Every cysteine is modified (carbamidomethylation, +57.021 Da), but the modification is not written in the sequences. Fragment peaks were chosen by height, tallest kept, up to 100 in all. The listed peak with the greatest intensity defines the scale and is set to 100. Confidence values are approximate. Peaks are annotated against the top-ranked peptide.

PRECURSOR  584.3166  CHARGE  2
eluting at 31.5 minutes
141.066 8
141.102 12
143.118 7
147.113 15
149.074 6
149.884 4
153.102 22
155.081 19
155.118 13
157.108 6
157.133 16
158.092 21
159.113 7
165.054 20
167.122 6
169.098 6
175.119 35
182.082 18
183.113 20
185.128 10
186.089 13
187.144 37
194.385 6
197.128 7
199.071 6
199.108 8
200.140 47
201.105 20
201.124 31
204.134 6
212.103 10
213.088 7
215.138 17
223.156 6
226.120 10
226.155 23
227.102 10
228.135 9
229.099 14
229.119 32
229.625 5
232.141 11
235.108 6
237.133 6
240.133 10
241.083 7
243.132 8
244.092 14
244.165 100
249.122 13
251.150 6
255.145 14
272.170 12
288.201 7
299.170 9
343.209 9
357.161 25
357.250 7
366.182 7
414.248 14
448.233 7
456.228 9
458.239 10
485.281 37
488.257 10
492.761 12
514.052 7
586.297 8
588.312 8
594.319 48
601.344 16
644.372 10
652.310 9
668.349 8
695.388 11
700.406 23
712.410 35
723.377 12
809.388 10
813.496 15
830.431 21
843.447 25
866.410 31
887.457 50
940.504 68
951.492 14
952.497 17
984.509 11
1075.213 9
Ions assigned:
mz,ion
157.108,y1-H2O
158.092,y1-NH3
175.119,y1
200.140,a2
228.135,b2
240.133,AAP internal
255.145,y2-NH3
272.170,y2
299.170,QVA internal
343.209,y3
357.161,PMQ internal
414.248,y4
456.228,b4
485.281,y5
695.388,y7-NH3
712.410,y7
843.447,y8
940.504,y9
ID: NIPMQVAAAPR 0.99
PTMs: none | Formula: C50H86N16O14S | Monoisotopic mass: 1166.6230 Da | Cleavages seen: 8 of 10 | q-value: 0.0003 | Organism: Madurella mycetomatis | Measured neutral mass: 1166.619 Da

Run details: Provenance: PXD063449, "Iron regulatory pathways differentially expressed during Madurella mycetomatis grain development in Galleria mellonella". Sample from Madurella mycetomatis. Conditions of this sample: strain: MM55; material: mycelia; treatment: iron limitation; time: 7 days; medium: iron-deplete yeast nitrogen base with glucose and glutamine, pH 6.5; extract: SDS lysate, FASP tryptic digest. Digest: trypsin. The spectra come from Q Exactive, and fragmentation was by HCD.